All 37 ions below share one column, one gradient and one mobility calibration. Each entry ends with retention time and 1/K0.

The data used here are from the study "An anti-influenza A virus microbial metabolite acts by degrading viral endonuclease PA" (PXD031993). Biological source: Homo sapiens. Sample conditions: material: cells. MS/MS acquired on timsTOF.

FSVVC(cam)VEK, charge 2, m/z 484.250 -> 1/K0 0.833, RT 31.8 min
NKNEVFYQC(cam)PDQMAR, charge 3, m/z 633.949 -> 1/K0 0.843, RT 27.5 min
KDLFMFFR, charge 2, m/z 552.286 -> 1/K0 0.899, RT 63.2 min
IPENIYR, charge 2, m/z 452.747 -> 1/K0 0.826, RT 22.1 min
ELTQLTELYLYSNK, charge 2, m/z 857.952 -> 1/K0 1.114, RT 67.4 min
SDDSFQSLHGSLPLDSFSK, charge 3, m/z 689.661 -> 1/K0 0.870, RT 57.4 min
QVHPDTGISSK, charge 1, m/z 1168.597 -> 1/K0 0.835, RT 7.5 min
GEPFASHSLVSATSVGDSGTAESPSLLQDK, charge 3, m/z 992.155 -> 1/K0 1.057, RT 52.2 min
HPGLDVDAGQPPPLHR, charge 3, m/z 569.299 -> 1/K0 0.843, RT 26.7 min
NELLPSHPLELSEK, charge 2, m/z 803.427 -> 1/K0 1.074, RT 43.5 min
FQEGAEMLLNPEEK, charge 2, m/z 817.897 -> 1/K0 1.052, RT 49.6 min
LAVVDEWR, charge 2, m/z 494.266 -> 1/K0 0.847, RT 42.4 min
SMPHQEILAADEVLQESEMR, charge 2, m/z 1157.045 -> 1/K0 1.264, RT 59.0 min
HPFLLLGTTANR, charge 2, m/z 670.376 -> 1/K0 0.992, RT 44.7 min
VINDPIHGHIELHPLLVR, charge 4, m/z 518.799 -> 1/K0 0.893, RT 49.7 min
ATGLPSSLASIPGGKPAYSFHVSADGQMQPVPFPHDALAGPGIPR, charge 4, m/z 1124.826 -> 1/K0 1.198, RT 70.7 min
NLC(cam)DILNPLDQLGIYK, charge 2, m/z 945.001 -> 1/K0 1.168, RT 85.4 min
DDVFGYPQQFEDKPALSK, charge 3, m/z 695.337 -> 1/K0 0.890, RT 51.0 min
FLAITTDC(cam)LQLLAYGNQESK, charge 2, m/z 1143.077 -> 1/K0 1.274, RT 78.8 min
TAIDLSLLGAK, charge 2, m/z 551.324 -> 1/K0 0.878, RT 60.4 min
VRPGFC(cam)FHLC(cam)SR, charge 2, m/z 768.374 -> 1/K0 1.038, RT 33.6 min
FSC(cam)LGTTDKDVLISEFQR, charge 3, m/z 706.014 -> 1/K0 0.883, RT 56.3 min
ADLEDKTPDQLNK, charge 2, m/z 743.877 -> 1/K0 1.015, RT 15.6 min
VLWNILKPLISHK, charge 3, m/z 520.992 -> 1/K0 0.805, RT 67.5 min
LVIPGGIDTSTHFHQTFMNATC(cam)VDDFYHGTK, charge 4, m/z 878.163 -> 1/K0 1.064, RT 63.4 min
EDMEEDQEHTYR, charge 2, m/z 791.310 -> 1/K0 0.995, RT 9.1 min
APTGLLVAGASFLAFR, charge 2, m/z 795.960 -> 1/K0 1.062, RT 84.9 min
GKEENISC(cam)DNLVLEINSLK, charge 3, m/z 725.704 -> 1/K0 0.912, RT 61.0 min
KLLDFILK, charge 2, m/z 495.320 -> 1/K0 0.867, RT 60.9 min
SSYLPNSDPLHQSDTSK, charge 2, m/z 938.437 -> 1/K0 1.126, RT 29.1 min
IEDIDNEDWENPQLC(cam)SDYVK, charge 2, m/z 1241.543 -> 1/K0 1.277, RT 55.6 min
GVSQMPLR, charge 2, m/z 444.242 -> 1/K0 0.796, RT 20.7 min
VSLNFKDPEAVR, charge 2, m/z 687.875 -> 1/K0 0.994, RT 35.3 min
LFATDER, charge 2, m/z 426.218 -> 1/K0 0.800, RT 17.4 min
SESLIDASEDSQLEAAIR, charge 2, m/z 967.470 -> 1/K0 1.154, RT 57.8 min
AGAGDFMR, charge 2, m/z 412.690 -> 1/K0 0.769, RT 19.9 min
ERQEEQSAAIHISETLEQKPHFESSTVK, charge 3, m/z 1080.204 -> 1/K0 1.115, RT 36.6 min